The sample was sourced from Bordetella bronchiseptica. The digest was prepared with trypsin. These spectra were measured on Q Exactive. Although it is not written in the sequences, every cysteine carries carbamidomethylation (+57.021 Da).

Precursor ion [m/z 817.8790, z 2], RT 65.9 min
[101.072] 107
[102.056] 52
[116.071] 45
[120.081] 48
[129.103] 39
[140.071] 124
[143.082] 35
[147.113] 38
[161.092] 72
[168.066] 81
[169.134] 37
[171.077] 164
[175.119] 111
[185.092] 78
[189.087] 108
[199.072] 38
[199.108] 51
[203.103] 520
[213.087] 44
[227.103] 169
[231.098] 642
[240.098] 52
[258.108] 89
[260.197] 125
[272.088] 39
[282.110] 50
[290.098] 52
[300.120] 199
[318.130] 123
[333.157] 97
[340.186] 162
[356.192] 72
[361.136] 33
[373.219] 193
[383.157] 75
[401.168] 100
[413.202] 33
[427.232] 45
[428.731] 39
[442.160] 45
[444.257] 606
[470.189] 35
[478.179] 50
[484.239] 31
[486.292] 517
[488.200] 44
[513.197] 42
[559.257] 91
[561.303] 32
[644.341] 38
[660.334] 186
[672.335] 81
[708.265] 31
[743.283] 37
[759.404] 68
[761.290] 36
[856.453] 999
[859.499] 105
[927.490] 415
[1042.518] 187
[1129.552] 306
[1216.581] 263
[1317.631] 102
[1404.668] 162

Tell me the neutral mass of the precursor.
Evaluating 2 × (m/z − 1.00728) gives 1633.743 Da.

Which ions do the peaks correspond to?
175.119	y1 +R
373.219	y3 +PT
444.257	y4 +A
660.334	y6 +TD
759.404	y7 +V
856.453	y8 +P
428.731	y8++
927.490	y9 +A
1042.518	y10 +D
1129.552	y11 +S
1216.581	y12 +S
1317.631	y13 +T
1404.668	y14 +S
231.098	b2 +TE
318.130	b3 +S
708.265	b7
356.192	y3-NH3
427.232	y4-NH3
213.087	b2-H2O
300.120	b3-H2O
401.168	b4-H2O
488.200	b5-H2O
761.290	b8-H2O
203.103	a2
161.092	int ST-CO
171.077	int ST-H2O
189.087	int ST
199.108	int PT
272.088	int SSD-H2O
290.098	int SSD
361.136	int SSDA
413.202	int PVTD
484.239	int PVTDA
102.056	Imm-E

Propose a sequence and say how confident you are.
TESTSSDAPVTDAPTR
Reliability: almost certain, 99%
Also possible: none

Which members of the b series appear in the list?
b2, b3 and b7.

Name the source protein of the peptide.
DEAD/DEAH box helicase (L490_3800, A0ABR4RAI9), residues 2 to 17.

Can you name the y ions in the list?
y1, y3, y4, y6, y7, y8, y9, y10, y11, y12, y13 and y14.

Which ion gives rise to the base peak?
The signal at m/z 856.453 corresponds to y8, namely the last 8 residues (PVTDAPTR), charge 1+.